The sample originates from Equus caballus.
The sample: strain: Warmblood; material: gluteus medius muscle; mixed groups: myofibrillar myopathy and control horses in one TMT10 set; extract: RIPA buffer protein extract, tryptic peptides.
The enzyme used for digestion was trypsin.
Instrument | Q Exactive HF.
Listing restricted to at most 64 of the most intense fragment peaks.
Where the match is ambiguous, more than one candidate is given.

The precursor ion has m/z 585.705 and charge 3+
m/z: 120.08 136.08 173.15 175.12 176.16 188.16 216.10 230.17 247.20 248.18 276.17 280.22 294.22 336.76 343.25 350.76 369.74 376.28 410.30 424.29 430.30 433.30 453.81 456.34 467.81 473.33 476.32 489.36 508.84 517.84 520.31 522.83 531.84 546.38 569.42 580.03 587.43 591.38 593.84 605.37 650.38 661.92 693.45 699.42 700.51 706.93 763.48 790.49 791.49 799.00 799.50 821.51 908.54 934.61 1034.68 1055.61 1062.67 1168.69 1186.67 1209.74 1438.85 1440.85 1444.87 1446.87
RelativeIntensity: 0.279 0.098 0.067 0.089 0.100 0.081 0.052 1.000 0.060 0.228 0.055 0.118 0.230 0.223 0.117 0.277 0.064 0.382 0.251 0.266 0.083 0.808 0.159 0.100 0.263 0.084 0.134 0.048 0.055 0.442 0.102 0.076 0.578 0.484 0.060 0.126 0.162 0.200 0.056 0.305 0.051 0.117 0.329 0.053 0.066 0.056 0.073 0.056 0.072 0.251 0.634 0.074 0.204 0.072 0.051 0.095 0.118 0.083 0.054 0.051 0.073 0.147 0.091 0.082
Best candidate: [+229.1629]-K[+229.1629]LQFSFLGK[+229.1629]
Probability correct: 65%
Close rivals: [+229.1629]-K[+229.1629]LQFFSLGK[+229.1629], probability 10%
Interpreted peaks for the leading candidate: 376.28 is y(1); 433.30 is y(2); 546.38 is y(3); 693.45 is y(4); 1055.61 is y(7); 1168.69 is y(8); 587.43 is b(1); 294.22 is b(1)^2; 700.51 is b(2); 350.76 is b(2)^2; 1062.67 is b(5); 531.84 is b(5)^2; 1209.74 is b(6); 605.37 is b(6)^2; 661.92 is b(7)^2; 522.83 is b(5)-18^2; 1034.68 is a(5); 580.03 is precursor-17^3; 120.08 is imm(F); 230.17 is cleaved tag